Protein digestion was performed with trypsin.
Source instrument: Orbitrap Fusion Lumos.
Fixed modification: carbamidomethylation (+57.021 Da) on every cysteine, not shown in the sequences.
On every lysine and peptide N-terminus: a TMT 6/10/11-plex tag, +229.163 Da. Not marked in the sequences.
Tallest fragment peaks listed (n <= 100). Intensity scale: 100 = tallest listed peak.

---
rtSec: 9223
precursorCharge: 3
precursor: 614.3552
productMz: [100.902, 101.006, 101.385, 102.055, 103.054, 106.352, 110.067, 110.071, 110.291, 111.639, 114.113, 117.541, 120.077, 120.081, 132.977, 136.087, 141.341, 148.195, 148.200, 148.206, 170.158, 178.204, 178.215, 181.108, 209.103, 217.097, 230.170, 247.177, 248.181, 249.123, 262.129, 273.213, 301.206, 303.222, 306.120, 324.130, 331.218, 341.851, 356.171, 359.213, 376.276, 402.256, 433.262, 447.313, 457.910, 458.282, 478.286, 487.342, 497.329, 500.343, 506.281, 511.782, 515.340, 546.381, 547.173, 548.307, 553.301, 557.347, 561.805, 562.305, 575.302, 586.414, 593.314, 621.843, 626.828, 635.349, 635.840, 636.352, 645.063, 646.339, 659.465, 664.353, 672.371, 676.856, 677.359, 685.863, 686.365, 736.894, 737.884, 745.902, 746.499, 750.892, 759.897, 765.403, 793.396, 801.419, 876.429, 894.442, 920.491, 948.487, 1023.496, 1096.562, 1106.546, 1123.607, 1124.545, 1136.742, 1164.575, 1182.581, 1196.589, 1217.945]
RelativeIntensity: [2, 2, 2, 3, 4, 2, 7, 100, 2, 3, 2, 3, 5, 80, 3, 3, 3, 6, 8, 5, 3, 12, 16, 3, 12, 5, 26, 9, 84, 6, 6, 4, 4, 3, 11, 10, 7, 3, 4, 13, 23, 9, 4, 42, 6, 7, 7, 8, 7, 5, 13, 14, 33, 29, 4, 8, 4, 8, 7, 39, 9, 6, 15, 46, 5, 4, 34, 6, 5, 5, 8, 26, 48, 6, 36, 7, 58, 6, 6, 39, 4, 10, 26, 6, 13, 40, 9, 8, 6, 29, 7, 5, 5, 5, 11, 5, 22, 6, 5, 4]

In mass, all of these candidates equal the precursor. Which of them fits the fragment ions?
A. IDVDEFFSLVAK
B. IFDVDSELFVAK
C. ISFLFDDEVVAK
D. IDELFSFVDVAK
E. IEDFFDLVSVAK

A, peptide IDVDEFFSLVAK. For the b and y ions, the match counts are 11 for A, 3 for B, 4 for C, 4 for D and 3 for E.

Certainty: 99%
Peak identities: 102.055: Imm-E | 120.081: Imm-F | 230.170: cleaved tag | 376.276: y1 | 447.313: y2 | 458.282: b2 | 546.381: y3 | 557.347: b3 | 659.465: y4 | 672.371: b4 | 746.499: y5 | 801.419: b5 | 920.491: a6 | 948.487: b6 | 1164.575: b8-H2O | 1182.581: b8